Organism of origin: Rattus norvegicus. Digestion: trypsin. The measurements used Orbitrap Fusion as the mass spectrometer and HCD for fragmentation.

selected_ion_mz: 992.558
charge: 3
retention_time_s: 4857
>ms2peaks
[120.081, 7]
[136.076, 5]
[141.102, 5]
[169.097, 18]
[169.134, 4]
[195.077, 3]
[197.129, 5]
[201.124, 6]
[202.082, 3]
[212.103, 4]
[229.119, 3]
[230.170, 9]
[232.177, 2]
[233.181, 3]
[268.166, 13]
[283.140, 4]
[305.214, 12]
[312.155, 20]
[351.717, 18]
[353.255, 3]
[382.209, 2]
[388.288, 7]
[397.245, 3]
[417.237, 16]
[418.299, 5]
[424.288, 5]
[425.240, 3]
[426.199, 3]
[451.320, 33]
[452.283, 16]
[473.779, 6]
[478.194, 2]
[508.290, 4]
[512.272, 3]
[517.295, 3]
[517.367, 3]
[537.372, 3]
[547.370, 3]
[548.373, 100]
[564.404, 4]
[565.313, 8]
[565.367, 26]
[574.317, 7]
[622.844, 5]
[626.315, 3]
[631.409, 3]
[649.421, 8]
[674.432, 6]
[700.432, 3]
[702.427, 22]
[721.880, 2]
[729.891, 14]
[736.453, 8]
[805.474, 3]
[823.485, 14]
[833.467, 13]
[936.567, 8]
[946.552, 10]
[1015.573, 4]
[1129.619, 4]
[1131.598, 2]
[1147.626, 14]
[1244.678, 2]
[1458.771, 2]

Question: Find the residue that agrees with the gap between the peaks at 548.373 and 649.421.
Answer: The interval measures 101.048 and matches threonine (T), residue mass 101.048.

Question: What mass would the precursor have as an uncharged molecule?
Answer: Using (m/z − 1.00728) × 3, the mass is 2974.652 Da.

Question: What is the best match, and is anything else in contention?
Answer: [TMTpro]-FLHMLSNPVDLSNPAVISSTPK[TMTpro] - very high

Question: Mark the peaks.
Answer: {"imm(F)": 120.081, "internal PA-CO": 141.102, "internal PA": 169.097, "internal PV-CO": 169.134, "internal PV": 197.129, "internal LS": 201.124, "internal SN": 202.082, "internal NP": 212.103, "internal DL": 229.119, "internal PAV": 268.166, "internal NPA": 283.140, "cleaved tag": 305.214, "internal PVD": 312.155, "b3++": 351.717, "internal NPAV": 382.209, "b4++": 417.237, "a1+": 424.288, "internal PVDL": 425.240, "internal NPVD": 426.199, "y1+": 451.320, "b1+": 452.283, "b5++": 473.779, "b6-H2O++": 508.290, "internal PVDLS": 512.272, "b6++": 517.295, "a2+": 537.372, "y2+": 548.373, "b7-H2O++": 565.313, "b2+": 565.367, "b7++": 574.317, "b8++": 622.844, "internal PVDLSN": 626.315, "y3-H2O+": 631.409, "y3+": 649.421, "a3+": 674.432, "b3+": 702.427, "b10++": 729.891, "y4+": 736.453, "y5-H2O+": 805.474, "y5+": 823.485, "b4+": 833.467, "y6+": 936.567, "b5+": 946.552, "b7-H2O+": 1129.619, "b7+": 1147.626, "b8+": 1244.678, "b10+": 1458.771}